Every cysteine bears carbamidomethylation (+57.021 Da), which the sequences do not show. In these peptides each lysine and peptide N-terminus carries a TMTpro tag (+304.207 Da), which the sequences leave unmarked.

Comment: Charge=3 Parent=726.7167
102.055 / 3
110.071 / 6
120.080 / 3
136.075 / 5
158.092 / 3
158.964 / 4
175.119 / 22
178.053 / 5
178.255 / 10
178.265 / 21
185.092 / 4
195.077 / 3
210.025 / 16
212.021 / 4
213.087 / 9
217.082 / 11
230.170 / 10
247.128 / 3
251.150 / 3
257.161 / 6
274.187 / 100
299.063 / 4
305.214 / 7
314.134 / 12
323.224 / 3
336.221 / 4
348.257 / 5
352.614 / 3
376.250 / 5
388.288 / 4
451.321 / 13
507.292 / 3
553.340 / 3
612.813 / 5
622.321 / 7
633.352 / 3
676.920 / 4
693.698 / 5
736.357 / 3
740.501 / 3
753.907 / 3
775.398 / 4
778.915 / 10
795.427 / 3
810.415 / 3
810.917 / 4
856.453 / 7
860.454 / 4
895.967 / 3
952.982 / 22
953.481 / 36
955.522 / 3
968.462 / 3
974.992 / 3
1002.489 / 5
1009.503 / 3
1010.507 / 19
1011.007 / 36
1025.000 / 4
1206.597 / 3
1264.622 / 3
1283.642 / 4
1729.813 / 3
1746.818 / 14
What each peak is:
immonium E: 102.055
y1-NH3: 158.092
y1: 175.119
y2-NH3: 257.161
y2: 274.187
intact tag: 305.214
a1: 348.257
b1: 376.250
b2: 507.292
b3: 622.321
b4: 736.357
y14++: 778.915
b12++: 810.415
b12++ isotope: 810.917
y8: 856.453
b15++: 952.982
b15++ isotope: 953.481
y9: 955.522
b8-NH3: 1206.597
Peptide: AMDNMTVRVPEAVADVR
Conf.: 0.99
Also possible: none in contention
Modifications: only the fixed ones
Chemical formula: C85[13C]7H157N25[15N]2O29S2
Theoretical neutral mass: 2177.1257 Da
Bonds covered: 9 of 16
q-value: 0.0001
Organism: Mus musculus
Precursor neutral mass: 2177.128 Da

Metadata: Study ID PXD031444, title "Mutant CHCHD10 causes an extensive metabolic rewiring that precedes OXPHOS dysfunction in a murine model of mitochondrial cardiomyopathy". Biological source: Mus musculus. Conditions of this sample: material: heart. Proteolysis was carried out with trypsin. These are HCD spectra acquired on Orbitrap Fusion Lumos.